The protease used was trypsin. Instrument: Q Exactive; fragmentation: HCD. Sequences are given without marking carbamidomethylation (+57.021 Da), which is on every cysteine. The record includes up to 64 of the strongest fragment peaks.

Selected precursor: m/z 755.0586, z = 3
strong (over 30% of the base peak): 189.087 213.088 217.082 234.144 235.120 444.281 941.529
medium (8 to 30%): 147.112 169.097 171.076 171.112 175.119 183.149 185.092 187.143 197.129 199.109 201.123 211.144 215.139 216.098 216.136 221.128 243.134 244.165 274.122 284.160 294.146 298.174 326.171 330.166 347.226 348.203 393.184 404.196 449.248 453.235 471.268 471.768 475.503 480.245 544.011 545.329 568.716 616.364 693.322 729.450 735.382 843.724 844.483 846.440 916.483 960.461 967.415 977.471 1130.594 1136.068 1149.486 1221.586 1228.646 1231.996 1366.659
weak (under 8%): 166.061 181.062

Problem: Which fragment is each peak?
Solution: 147.112 = y1+ +K; 234.144 = y2+ +S; 347.226 = y3+ +I; 444.281 = y4+ +P; 545.329 = y5+ +T; 616.364 = y6+ +A; 729.450 = y7+ +L; 844.483 = y8+ +D; 941.529 = y9+ +P; 471.268 = y9++; 217.082 = b2+ +SE; 330.166 = b3+ +L; 693.322 = b6+ +EPH; 977.471 = b9+ +ING; 1221.586 = b11+ +PF; 216.136 = y2-H2O+; 189.087 = a2+; 171.112 = internal-TP-CO; 183.149 = internal-PI-CO; 185.092 = internal-PD-CO; 199.109 = internal-TP; 201.123 = internal-IS; 211.144 = internal-PI; 213.088 = internal-PD; 215.139 = internal-EL-CO; 235.120 = internal-PH; 243.134 = internal-EL; 298.174 = internal-PIS; 326.171 = internal-PDL; 348.203 = internal-PHI; 471.768 = y9++ 13C

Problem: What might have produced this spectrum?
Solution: SELEPHINGPFTPDLATPISK 99%

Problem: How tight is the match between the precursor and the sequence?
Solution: The mass error is +0.3 ppm, as the calculated m/z is 755.0583.

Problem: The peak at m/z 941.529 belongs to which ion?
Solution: m/z 941.529: y9+, the last 9 residues (PDLATPISK), charge 1+.

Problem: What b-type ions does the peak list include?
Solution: b2, b3, b6, b9 and b11.